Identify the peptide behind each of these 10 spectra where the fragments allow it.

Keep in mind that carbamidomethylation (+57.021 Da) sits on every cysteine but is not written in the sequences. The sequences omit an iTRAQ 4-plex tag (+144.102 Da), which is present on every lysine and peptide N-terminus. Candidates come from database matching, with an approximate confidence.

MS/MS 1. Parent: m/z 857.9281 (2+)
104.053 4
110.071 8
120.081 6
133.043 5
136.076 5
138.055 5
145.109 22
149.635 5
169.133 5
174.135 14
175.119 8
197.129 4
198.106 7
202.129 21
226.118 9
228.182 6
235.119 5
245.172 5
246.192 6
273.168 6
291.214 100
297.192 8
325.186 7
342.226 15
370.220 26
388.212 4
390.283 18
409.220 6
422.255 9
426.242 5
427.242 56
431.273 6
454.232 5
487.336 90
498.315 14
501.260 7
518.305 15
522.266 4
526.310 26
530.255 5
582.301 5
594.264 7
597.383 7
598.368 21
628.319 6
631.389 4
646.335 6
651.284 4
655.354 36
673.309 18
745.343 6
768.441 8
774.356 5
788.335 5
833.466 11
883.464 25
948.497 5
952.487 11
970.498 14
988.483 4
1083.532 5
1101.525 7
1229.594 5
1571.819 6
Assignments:
175.12	y1
426.24	y4
673.31	y6
788.34	y7
202.13	b1
273.17	b2
370.22	b3
501.26	b4
409.22	y4-NH3
174.14	a1
245.17	a2
342.23	a3
104.05	imm. M
133.04	imm. C(cam)
145.11	whole tag
Peptide candidates:
1) GAPMLLAEN(deam)CSPGPR [low, 50%]
2) GAPMLLAENCSPGPR as its M+1 isotope [very low, 25%]

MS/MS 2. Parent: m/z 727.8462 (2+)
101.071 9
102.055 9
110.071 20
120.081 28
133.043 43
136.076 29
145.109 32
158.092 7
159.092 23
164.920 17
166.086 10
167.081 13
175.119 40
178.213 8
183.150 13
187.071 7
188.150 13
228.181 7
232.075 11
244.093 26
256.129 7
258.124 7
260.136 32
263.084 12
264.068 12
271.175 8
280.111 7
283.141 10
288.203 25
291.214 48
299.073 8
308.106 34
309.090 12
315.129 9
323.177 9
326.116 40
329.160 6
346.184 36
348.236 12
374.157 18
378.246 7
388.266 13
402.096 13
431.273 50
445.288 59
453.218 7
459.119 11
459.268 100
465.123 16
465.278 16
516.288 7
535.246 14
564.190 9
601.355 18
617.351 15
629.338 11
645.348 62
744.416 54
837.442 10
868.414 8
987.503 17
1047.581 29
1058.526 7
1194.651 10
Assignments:
166.09	y1
326.12	y2
346.18	b2
459.27	b3
645.35	b4
744.42	b5
987.50	b8
308.11	y2-H2O
329.16	b2-NH3
431.27	a3
617.35	a4
244.09	int. AGD
315.13	int. AGDA
120.08	imm. F
133.04	imm. C(cam)
159.09	imm. W
145.11	whole tag
Peptide candidates:
1) SNIWVAGDAACF [very high, 99%]

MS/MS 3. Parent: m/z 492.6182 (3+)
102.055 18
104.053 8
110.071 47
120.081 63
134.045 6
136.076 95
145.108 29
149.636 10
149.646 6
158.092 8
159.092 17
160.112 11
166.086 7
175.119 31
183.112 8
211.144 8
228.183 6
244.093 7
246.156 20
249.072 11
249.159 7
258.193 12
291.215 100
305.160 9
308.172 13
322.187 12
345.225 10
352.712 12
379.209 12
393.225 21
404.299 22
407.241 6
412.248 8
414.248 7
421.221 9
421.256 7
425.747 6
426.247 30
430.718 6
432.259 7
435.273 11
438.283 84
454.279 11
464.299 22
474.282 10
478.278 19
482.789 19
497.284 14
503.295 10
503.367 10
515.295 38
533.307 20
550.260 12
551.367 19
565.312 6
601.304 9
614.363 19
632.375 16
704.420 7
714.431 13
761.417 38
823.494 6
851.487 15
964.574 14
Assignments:
291.22	y1
438.28	y2
551.37	y3
714.43	y4
258.19	b1
345.23	b2
432.26	b3
533.31	b4
632.38	b5
761.42	b6
421.26	y2-NH3
414.25	b3-H2O
515.30	b4-H2O
614.36	b5-H2O
102.06	imm. E
120.08	imm. F
136.08	imm. Y
145.11	whole tag
Peptide candidates:
1) LSSTVEYLFK as its M+1 isotope [very high, 99%]

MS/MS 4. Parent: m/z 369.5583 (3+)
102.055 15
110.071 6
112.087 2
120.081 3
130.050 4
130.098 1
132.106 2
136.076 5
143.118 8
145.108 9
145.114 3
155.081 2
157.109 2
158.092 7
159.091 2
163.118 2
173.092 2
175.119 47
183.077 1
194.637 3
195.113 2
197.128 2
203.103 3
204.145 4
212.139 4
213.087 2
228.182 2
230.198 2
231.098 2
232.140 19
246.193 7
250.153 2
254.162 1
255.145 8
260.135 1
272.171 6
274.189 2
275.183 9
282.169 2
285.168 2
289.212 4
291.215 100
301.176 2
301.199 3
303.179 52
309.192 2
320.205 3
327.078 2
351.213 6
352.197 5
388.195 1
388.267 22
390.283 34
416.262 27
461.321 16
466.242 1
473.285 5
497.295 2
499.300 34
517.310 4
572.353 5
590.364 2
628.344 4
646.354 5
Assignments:
291.22	y1
390.28	y2
461.32	y3
590.36	y4
232.14	b1
303.18	b2
416.26	b3
517.31	b4
646.35	b5
274.19	y1-NH3
572.35	y4-H2O
285.17	b2-H2O
499.30	b4-H2O
628.34	b5-H2O
204.15	a1
275.18	a2
388.27	a3
203.10	int. TE-CO
213.09	int. TE-H2O
231.10	int. TE
102.06	imm. E
145.11	whole tag
Peptide candidates:
1) SAITEAVK [very high, 99%]

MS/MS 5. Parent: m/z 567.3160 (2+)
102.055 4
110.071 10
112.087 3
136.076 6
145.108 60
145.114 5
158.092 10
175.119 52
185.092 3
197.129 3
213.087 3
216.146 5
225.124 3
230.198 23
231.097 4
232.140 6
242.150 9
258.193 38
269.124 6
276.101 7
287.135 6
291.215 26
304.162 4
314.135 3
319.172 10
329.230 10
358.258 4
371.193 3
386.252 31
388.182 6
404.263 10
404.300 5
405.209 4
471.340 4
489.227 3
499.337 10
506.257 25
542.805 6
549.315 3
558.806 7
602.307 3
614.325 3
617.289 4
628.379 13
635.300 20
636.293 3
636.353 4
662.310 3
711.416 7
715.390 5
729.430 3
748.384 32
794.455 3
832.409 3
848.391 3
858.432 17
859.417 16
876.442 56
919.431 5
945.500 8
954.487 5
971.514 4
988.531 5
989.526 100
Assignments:
175.12	y1
304.16	y2
405.21	y3
506.26	y4
635.30	y5
748.38	y6
876.44	y7
258.19	b1
386.25	b2
499.34	b3
628.38	b4
729.43	b5
158.09	y1-NH3
287.14	y2-NH3
388.18	y3-NH3
489.23	y4-NH3
617.29	y5-H2O
858.43	y7-H2O
859.42	y7-NH3
711.42	b5-H2O
230.20	a1
358.26	a2
471.34	a3
558.81	prec-NH3++
213.09	int. ET-H2O
231.10	int. ET
242.15	int. QL
371.19	int. QLE
102.06	imm. E
112.09	imm. R-NH3
145.11	whole tag
Peptide candidates:
1) LQLETTER [very high, 99%]

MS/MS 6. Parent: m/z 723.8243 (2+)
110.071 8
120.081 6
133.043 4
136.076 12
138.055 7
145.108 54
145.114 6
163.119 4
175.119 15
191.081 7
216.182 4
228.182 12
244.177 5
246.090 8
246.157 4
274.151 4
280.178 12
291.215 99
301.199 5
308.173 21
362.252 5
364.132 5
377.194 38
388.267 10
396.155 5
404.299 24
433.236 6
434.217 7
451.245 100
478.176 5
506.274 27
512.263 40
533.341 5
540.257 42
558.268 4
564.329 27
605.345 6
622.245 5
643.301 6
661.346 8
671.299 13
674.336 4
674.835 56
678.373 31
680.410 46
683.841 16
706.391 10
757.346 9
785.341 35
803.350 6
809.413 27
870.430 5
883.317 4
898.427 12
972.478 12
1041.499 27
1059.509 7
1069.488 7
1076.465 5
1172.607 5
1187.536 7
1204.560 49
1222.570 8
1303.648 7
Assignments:
291.22	y1
451.25	y2
564.33	y3
678.37	y4
809.41	y5
972.48	y6
308.17	b1
883.32	b5
433.24	y2-H2O
434.22	y2-NH3
661.35	y4-NH3
1041.50	y7-H3PO4
377.19	b2-H3PO4
540.26	b3-H3PO4
671.30	b4-H3PO4
785.34	b5-H3PO4
898.43	b6-H3PO4
280.18	a1
674.84	prec-H3PO4++
246.09	int. MN
133.04	imm. C(cam)
136.08	imm. Y
145.11	whole tag
Peptide candidates:
1) YS(ph)YMNICK [very high, 99%]

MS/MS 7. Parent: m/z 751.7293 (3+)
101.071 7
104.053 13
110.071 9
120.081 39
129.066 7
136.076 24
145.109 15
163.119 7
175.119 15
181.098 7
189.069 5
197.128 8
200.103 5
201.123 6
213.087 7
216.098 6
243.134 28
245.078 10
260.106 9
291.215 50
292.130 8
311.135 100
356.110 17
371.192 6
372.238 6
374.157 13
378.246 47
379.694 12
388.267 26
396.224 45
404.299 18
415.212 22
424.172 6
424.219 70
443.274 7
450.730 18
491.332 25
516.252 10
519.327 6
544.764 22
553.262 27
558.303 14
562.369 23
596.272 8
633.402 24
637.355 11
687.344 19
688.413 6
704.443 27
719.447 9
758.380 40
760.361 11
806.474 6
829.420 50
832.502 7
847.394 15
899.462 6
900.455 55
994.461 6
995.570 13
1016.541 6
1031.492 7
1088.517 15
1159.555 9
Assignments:
291.22	y1
378.25	y2
491.33	y3
562.37	y4
633.40	y5
704.44	y6
832.50	y7
995.57	y8
372.24	b2
443.27	b3
558.30	b4
687.34	b5
758.38	b6
829.42	b7
900.46	b8
1031.49	b9
1088.52	b10
1159.56	b11
129.07	int. GA
189.07	int. MG
200.10	int. QA
201.12	int. LS
245.08	int. DE
260.11	int. AMG
292.13	int. YQ
101.07	imm. Q
104.05	imm. M
136.08	imm. Y
145.11	whole tag
Peptide candidates:
1) INADEAAAMGAVYQAAALSK [very high, 99%]

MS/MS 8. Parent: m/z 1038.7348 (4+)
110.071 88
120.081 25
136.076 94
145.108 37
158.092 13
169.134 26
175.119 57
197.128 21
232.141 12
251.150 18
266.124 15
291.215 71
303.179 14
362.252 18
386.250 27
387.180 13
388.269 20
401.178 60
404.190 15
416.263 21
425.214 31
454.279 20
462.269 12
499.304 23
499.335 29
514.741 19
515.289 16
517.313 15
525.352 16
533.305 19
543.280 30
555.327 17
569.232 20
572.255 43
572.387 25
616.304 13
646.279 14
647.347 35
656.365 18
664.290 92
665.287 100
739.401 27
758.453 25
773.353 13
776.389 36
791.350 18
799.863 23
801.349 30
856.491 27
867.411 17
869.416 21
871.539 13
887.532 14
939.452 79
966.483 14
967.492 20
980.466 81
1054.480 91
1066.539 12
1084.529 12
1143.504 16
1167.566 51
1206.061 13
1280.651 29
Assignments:
175.12	y1
462.27	y4
533.31	y5
647.35	y6
776.39	y7
939.45	y8
1054.48	y9
1167.57	y10
1280.65	y11
664.29	b5
801.35	b6
401.18	b6++
514.74	b8++
1143.50	b9
572.26	b9++
665.29	b11++
1206.06	b21++
158.09	y1-NH3
515.29	y5-H2O
646.28	b5-H2O
799.86	b14-H2O++
232.14	a1
773.35	a6
251.15	int. HL
266.12	int. HQ
110.07	imm. H
136.08	imm. Y
145.11	whole tag
Peptide candidates:
1) DSTTDHLNDADLSSIIHQTSDMQSNLLDYENASVTR as its M+1 isotope [moderate, 75%]
2) DSTTDHLNDADLSSIIHQTSDMQSN(deam)LLDYENASVTR [very low, 10%]

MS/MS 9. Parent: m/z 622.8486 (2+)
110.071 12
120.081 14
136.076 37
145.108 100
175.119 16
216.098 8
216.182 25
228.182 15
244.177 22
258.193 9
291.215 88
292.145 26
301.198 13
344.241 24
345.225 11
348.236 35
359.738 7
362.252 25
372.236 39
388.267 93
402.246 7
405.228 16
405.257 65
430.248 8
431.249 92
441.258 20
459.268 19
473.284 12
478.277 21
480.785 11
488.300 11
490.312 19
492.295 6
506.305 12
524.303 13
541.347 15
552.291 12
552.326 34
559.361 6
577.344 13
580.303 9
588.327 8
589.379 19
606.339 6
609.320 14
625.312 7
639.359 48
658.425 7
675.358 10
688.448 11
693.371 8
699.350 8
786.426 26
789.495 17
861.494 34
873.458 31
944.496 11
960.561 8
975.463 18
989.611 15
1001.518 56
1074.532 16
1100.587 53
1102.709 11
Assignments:
291.22	y1
348.24	y2
405.26	y3
552.33	y4
639.36	y5
786.43	y6
873.46	y7
944.50	y8
1001.52	y9
244.18	b1
301.20	b2
372.24	b3
459.27	b4
606.34	b5
693.37	b6
441.26	b4-H2O
588.33	b5-H2O
675.36	b6-H2O
216.18	a1
344.24	a3
216.10	int. GAS
120.08	imm. F
145.11	whole tag
Peptide candidates:
1) VGASFSFGGK [very high, 99%]

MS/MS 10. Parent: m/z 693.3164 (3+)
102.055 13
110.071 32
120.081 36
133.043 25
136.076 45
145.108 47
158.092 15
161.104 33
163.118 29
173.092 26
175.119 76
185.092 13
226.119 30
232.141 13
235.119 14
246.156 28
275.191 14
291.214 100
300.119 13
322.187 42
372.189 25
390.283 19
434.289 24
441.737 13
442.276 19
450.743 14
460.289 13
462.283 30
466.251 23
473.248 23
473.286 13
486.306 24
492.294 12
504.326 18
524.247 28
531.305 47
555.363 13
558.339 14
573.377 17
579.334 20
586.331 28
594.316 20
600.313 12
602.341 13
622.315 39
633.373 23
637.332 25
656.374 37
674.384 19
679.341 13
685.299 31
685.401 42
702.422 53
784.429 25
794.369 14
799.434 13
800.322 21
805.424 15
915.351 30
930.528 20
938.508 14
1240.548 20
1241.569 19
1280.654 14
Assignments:
175.12	y1
685.30	y5
800.32	y6
915.35	y7
486.31	b3
674.38	b5
805.42	b6
158.09	y1-NH3
656.37	b5-H2O
102.06	imm. E
133.04	imm. C(cam)
136.08	imm. Y
145.11	whole tag
Peptide candidates:
1) VLESTMVCVDN(deam)SEYMR [very high, 98%]

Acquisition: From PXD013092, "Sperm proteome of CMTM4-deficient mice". Organism of origin: Mus musculus. Recorded for this sample: material: sperm; itraq mix: Cmtm4 knockout and wild type. Proteins were digested with trypsin. Measurements were performed with Q Exactive as the instrument.